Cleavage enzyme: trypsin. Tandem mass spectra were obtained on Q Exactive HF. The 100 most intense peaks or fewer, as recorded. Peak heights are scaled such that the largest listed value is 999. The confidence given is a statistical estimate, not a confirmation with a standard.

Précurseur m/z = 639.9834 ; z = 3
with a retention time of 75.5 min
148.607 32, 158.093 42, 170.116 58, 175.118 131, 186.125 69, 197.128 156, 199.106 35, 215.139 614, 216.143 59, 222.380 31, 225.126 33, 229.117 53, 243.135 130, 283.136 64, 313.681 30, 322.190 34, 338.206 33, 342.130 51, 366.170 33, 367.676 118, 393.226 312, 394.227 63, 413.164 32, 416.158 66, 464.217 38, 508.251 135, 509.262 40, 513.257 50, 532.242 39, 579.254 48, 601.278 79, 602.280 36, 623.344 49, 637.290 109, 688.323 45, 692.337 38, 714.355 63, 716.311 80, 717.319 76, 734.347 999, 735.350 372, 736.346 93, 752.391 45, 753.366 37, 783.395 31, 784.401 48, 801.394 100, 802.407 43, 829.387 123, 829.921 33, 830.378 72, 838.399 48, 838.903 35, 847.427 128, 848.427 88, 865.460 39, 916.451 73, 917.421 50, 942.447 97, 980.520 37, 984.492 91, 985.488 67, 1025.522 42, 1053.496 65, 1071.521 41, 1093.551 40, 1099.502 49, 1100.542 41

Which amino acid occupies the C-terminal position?
Arginine, written R.

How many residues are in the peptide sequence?
It contains 16 residues.

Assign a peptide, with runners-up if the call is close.
  EILDGKYDHLPEDAFR [0.99]

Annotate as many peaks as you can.
y1-NH3 = 158.093; y1 = 175.118; internal-GK = 186.125; a2 = 215.139; a2 isotope = 216.143; b2-H2O = 225.126; internal-LD = 229.117; b2 = 243.135; y2 = 322.190; b3-H2O = 338.206; internal-PED = 342.130; y6 2+ = 367.676; y3 = 393.226; y3 isotope = 394.227; internal-PEDA = 413.164; internal-YDH = 416.158; internal-DGKY = 464.217; y4 = 508.251; y5 = 637.290; y6 = 734.347; y6 isotope = 735.350; y6 2nd isotope = 736.346; b7-NH3 = 802.407; y14-H2O 2+ = 829.387; y14 2+ = 838.399; y14 2+ isotope = 838.903; y7 = 847.427; y7 isotope = 848.427; b8-H2O = 916.451; b8-NH3 = 917.421; y8 = 984.492; y8 isotope = 985.488; b9-H2O = 1053.496; b9 = 1071.521; y9 = 1099.502

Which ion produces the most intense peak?
m/z 734.347 is due to y6, that is, the last 6 residues (PEDAFR), charge 1+.

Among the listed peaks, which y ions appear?
y1, y2, y3, y4, y5, y6, y7, y8, y9 and y14.

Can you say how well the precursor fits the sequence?
Taking 639.9829 as the calculated m/z, the error equals +0.8 ppm.

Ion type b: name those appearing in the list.
b2 and b9.